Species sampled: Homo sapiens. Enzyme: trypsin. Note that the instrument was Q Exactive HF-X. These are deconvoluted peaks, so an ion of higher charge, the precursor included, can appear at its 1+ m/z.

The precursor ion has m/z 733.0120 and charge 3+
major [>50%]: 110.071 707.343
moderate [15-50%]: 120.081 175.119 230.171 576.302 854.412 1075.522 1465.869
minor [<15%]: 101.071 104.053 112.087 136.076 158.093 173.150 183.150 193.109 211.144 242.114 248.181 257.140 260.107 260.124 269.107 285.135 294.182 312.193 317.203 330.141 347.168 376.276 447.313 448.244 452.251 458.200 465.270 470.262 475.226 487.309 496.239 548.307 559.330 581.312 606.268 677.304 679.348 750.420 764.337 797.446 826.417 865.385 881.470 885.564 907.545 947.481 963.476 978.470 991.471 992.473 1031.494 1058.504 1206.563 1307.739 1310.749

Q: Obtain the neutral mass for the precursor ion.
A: 2196.014 Da, i.e. (m/z − 1.00728) × 3.

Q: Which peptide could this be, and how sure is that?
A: (tmt)-SMQMFHMPITSAMQGDR
Conf.: very strong

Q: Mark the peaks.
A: imm Q = 101.071; imm M = 104.053; imm H = 110.071; imm R-NH3 = 112.087; imm F = 120.081; y(1)-NH3 = 158.093; y(1) = 175.119; int PI-CO = 183.150; int PI = 211.144; cleaved tag = 230.171; int TSA-H2O = 242.114; int FH-CO = 257.140; int MQ = 260.107; int TSA = 260.124; int HM = 269.107; int FH = 285.135; int PIT-H2O = 294.182; int PIT = 312.193; b(1) = 317.203; y(3)-NH3 = 330.141; y(3) = 347.168; b(2) = 448.244; y(4)-NH3 = 458.200; int PITSA = 470.262; y(4) = 475.226; b(6) 2+ = 496.239; a(3) = 548.307; b(3) = 576.302; y(5) = 606.268; y(6) = 677.304; a(4) = 679.348; b(4) = 707.343; y(7) = 764.337; a(5) = 826.417; b(5) = 854.412; y(8) = 865.385; a(6) = 963.476; y(9) = 978.470; b(6) = 991.471; b(6) isotope = 992.473; y(10)-NH3 = 1058.504; y(10) = 1075.522; y(11) = 1206.563

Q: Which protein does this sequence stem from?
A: Selenocysteine-specific elongation factor (EEFSEC, P57772), residues 269 to 285.

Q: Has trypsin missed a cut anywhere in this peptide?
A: No.